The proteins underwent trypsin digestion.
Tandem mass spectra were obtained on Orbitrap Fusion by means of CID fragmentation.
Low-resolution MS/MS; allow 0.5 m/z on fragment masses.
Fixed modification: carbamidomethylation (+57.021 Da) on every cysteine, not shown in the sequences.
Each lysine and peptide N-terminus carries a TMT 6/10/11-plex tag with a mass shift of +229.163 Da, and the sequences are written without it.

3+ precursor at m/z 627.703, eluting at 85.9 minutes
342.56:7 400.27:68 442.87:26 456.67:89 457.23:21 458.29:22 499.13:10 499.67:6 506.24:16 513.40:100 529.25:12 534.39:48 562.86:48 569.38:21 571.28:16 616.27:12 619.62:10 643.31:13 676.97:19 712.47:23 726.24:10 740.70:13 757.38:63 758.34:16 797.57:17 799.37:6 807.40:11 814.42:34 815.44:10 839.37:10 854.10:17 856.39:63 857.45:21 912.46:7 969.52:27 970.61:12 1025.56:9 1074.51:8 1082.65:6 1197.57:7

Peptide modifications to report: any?
The answer is no.

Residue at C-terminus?
R, arginine.

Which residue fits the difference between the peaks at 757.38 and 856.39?
The residue mass of valine (V) is 99.07, which matches the gap of 99.01.

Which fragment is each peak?
- y4, 458.29
- y5, 529.25
- y6, 643.31
- y7, 757.38
- y8, 856.39
- y9, 969.52
- y10, 1082.65
- y11, 1197.57
- b3, 571.28
- b4²⁺, 342.56
- b5, 799.37
- b5²⁺, 400.27
- b6, 912.46
- b6²⁺, 456.67
- b7, 1025.56
- b7²⁺, 513.40
- b8²⁺, 562.86
- b9²⁺, 619.62
- b10²⁺, 676.97
- b11²⁺, 712.47
- b12²⁺, 740.70
- b13²⁺, 797.57
- b14²⁺, 854.10
- y7 13C, 758.34
- y8 13C, 857.45
- y9 13C, 970.61

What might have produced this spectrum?
FGHIDILVNNAGLIR
Confidence: 0.99
Alternatives: none found

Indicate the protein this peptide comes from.
2-dehydro-3-deoxy-D-gluconate 5-dehydrogenase (kduD, P37769), residues 83 to 97.

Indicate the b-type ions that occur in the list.
b3, b4, b5, b6, b7, b8, b9, b10, b11, b12, b13 and b14.

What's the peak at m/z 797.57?
m/z 797.57: b13²⁺, the first 13 residues (FGHIDILVNNAGL), charge 2+.